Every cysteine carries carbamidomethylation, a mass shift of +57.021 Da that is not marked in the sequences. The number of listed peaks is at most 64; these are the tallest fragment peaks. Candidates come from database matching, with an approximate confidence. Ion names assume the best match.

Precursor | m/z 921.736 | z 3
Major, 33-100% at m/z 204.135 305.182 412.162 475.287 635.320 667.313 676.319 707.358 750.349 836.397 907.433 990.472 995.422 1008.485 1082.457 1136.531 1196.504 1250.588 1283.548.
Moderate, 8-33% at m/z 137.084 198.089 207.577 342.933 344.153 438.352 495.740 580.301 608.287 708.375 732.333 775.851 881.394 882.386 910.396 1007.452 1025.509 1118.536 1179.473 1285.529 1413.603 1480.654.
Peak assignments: b8 at 907.433; y3 at 305.182; b9-H2O at 990.472; y2 at 204.135; y12 at 1283.548; y7 at 750.349; b10 at 1136.531; b3 at 412.162; b6 at 707.358; b7 at 836.397; y11 at 1196.504; b12^2 at 676.319; y9 at 995.422; b12-H2O^2 at 667.313; y10 at 1082.457; b11 at 1250.588; y6 at 635.320; b9 at 1008.485; y5 at 475.287; b10-H2O at 1118.536; b9-H2O^2 at 495.740; y7-H2O at 732.333; b5 at 608.287; y11-NH3 at 1179.473; y8 at 881.394; b13 at 1480.654; b18^2 at 1007.452; b14-NH3^2 at 775.851
Peptide call: [Gln->pyro-Glu]-QYHPVVEATQNTESNSNMDCGLTGK - 99%
Matched intensity: 84%
Cleavages seen: 19 of 24
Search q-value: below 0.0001
Protein: Lysine-specific demethylase 9 (RSBN1, Q5VWQ0)
Residues: 703-727
Taxon: Homo sapiens

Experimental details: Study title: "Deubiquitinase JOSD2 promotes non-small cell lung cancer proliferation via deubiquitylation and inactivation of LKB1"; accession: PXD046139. Sampled organism(s): Homo sapiens. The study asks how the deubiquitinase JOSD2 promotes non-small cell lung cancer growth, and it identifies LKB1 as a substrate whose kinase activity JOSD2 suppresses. Experimental condition: material: cell lysate affinity pull-down. Protein digestion was performed with trypsin. Which instrument and fragmentation? Q Exactive Plus and HCD.